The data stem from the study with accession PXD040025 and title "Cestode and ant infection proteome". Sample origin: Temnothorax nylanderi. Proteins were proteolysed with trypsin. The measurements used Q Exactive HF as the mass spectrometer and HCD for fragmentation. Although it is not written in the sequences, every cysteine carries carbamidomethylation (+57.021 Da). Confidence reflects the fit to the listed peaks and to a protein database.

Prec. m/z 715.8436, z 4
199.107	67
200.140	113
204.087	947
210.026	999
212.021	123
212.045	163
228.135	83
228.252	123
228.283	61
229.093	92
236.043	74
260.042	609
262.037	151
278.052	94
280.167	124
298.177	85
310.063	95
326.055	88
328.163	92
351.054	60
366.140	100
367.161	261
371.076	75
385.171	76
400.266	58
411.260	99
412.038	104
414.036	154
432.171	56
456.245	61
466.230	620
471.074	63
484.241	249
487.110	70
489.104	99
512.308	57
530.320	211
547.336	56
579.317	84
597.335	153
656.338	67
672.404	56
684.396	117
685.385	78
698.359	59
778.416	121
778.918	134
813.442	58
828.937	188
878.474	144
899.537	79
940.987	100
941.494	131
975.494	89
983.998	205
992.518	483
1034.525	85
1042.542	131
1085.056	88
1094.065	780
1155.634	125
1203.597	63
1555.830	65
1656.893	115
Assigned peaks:
* 400.266 = y3 +RPK
* 547.336 = y4 +F
* 684.396 = y5 +H
* 813.442 = y6 +E
* 941.494 = y7 +Q
* 1042.542 = y8 +T
* 1155.634 = y9 +L
* 685.385 = y11²⁺ +TI
* 1555.830 = y13 +GE
* 778.416 = y13²⁺
* 1656.893 = y14 +T
* 828.937 = y14²⁺
* 878.474 = y15²⁺ +V
* 229.093 = b2 +NN
* 328.163 = b3 +V
* 204.087 = oxonium HexNAc
* 366.140 = oxonium HexHexNAc
* 992.518 = Y0²⁺
* 1094.065 = Y1²⁺
* 778.918 = y13²⁺ isotope
Assignment: NNVTGETILTQEHFRPK, glycosylated (about 876 Da of glycan, composition uncertain)
Assignment confidence: 90%
Measured neutral mass: 2859.345 Da